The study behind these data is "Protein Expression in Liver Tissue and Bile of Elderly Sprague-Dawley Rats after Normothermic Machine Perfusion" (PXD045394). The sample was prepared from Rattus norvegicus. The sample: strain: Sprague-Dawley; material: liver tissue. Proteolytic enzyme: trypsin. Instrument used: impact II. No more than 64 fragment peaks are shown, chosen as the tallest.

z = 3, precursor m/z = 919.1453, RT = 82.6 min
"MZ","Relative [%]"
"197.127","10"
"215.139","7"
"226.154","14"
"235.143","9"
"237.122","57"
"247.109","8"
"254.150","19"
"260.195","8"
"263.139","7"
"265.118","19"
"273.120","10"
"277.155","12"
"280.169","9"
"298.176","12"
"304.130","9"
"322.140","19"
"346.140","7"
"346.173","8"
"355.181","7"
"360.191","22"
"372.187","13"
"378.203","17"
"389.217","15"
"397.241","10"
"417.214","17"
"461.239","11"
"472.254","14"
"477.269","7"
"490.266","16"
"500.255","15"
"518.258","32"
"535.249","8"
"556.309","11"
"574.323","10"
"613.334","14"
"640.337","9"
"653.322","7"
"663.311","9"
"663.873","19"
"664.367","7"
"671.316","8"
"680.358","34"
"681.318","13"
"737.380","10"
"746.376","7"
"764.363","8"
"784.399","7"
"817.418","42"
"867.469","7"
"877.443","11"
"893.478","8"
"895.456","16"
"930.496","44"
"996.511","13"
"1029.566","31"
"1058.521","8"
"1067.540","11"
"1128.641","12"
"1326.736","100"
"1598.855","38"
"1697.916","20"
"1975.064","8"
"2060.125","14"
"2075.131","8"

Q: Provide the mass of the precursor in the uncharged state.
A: It comes to 2754.414 Da, via (m/z − 1.00728) × 3.

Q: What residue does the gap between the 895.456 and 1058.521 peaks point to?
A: The gap comes to 163.065. The residue that fits is tyrosine (Y), residue mass 163.063.

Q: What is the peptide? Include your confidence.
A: TYGPVYTLYVGSQPTVVLHGYEALK
Certainty: firm

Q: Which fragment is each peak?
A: PV internal = 197.127 | TL internal = 215.139 | VY-CO internal = 235.143 | a2 = 237.122 | b2-H2O = 247.109 | GPV internal = 254.150 | y2 = 260.195 | VY internal = 263.139 | b2 = 265.118 | GSQ internal = 273.120 | LY internal = 277.155 | PTV internal = 298.176 | b3-H2O = 304.130 | b3 = 322.140 | PVY internal = 360.191 | VGSQ internal = 372.187 | YTL internal = 378.203 | PTVV internal = 397.241 | YGPV internal = 417.214 | PVYT internal = 461.239 | VYTL internal = 477.269 | a5 = 490.266 | b5-H2O = 500.255 | b5 = 518.258 | y10-NH3^2 = 556.309 | PVYTL internal = 574.323 | b6-H2O = 663.311 | y12^2 = 663.873 | y6 = 680.358 | b6 = 681.318 | PVYTLY internal = 737.380 | b7-H2O = 764.363 | y7 = 817.418 | b8-H2O = 877.443 | b8 = 895.456 | y8 = 930.496 | y9 = 1029.566 | b9 = 1058.521 | y10 = 1128.641 | y12 = 1326.736 | y15 = 1598.855 | y16 = 1697.916 | y19 = 2075.131

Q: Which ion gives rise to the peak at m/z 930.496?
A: That's y8 at m/z 930.496, in other words the last 8 residues (LHGYEALK), charge 1+.